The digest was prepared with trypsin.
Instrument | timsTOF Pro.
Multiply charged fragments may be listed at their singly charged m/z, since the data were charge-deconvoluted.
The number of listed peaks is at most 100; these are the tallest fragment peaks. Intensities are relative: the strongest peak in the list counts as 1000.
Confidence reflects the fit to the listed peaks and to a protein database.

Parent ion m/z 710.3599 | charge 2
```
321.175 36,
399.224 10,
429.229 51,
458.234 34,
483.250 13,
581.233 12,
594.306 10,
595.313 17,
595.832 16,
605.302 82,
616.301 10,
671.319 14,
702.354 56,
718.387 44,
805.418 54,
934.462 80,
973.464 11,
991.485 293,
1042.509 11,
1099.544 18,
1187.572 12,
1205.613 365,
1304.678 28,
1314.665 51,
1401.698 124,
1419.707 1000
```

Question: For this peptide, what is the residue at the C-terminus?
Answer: Lysine (K)

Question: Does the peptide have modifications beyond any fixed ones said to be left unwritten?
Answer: Yes (hydroxyisobutyrylation on K3).

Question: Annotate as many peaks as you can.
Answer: 321.175 [y3 +SSK], 458.234 [y4 +H], 605.302 [y5 +F], 718.387 [y6 +L], 805.418 [y7 +S], 934.462 [y8 +E], 991.485 [y9 +G], 1205.613 [y10 +K[hydroxyisobutyryl]], 1304.678 [y11 +V], 429.229 [b3 +DVK[hydroxyisobutyryl]], 1099.544 [b9], 973.464 [y9-H2O], 594.306 [y10-H2O 2+], 1419.707 [parent]

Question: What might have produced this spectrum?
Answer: DVK[hydroxyisobutyryl]GESLFHSSK, 0.90

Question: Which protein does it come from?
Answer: Epithelial cell adhesion molecule (Epcam, Q99JW5), residues 219 to 230; number of other genes with the same peptide: 1.

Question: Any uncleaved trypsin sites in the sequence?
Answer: No, none.